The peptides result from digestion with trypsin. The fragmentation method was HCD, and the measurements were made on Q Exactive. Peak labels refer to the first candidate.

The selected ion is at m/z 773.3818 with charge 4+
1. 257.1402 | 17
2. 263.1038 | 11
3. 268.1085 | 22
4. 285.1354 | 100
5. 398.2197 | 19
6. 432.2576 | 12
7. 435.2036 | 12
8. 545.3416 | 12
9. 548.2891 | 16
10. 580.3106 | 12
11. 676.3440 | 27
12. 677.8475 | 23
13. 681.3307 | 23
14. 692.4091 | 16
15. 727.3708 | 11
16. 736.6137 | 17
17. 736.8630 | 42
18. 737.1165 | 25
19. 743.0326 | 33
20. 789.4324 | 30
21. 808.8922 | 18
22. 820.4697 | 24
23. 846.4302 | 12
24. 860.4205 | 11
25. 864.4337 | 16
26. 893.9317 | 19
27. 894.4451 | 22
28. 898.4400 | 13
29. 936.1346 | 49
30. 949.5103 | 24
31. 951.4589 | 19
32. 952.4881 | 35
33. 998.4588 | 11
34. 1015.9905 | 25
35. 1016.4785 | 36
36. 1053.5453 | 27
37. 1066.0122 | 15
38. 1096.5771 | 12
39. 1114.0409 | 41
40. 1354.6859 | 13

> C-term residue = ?
Lysine, K.

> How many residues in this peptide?
Residue count: 26.

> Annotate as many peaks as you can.
y3 +REK: 432.2576
y4 +L: 545.3416
y5 +F: 692.4091
y6 +Q: 820.4697
y7 +E: 949.5103
y8 +F: 1096.5771
y11 +SGN: 1354.6859
y11^2: 677.8475
y13^2 +FD: 808.8922
y15^2 +GI: 893.9317
y16^2 +D: 951.4589
y17^2 +E: 1015.9905
y19^2 +PV: 1114.0409
y19^3: 743.0326
y23^3: 898.4400
y24^3 +L: 936.1346
y25^4 +H: 736.6137
b2 +FH: 285.1354
b3 +L: 398.2197
b6 +DLT: 727.3708
b7 +H: 864.4337
b12^2: 681.3307
b7-H2O: 846.4302
a2: 257.1402
int. FD: 263.1038
y25^4 13C: 736.8630
y25^4 13C2: 737.1165

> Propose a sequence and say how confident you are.
FHLDLTHPVEDGIFDSGNFEQFLREK (confidence 0.99)